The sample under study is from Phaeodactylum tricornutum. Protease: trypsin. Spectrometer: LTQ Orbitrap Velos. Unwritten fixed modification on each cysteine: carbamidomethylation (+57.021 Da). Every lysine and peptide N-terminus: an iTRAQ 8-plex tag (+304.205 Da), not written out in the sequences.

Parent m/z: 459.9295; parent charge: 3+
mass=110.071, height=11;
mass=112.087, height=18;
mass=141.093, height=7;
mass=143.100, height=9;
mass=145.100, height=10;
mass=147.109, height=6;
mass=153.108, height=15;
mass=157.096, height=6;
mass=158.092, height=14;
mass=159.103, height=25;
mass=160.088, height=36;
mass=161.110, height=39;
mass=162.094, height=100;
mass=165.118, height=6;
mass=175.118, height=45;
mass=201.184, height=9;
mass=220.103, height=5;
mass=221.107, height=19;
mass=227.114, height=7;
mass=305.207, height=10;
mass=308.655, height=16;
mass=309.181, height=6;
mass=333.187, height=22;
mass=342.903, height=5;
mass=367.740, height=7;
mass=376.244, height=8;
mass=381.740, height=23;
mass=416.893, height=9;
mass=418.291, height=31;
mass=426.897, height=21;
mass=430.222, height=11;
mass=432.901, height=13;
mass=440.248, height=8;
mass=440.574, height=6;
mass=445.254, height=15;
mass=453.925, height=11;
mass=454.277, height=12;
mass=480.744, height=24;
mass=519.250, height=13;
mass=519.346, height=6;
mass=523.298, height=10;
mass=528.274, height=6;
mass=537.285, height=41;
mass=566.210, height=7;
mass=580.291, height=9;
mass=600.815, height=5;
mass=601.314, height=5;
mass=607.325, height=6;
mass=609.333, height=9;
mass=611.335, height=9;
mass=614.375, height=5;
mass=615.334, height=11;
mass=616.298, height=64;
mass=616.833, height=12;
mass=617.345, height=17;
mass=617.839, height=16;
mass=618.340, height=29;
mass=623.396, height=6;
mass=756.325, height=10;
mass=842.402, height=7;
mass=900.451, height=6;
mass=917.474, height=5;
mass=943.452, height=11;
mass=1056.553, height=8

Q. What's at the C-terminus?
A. R (arginine).

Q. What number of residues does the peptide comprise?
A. 10 amino acid residues.

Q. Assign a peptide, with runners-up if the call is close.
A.
1. ITSRPGQ(deam)TGR (98%)

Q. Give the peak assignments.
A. 616.30 y6, 175.12 y1, 418.29 b1, 480.74 y9++, 381.74 b4++, 333.19 y3, 112.09 immonium R-NH3, 308.66 y6++, 158.09 y1-NH3, 519.25 y5, 453.93 p-H2O+++, 943.45 y9-NH3, 430.22 y8++, 523.30 b7++, 842.40 y8-NH3, 519.35 b2

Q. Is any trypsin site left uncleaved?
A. Zero missed sites.

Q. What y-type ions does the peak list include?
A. y1, y3, y5, y6, y8 and y9.

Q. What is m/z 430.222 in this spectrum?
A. The peak at m/z 430.222 comes from y8++, that is, the last 8 residues (SRPGQTGR), charge 2+.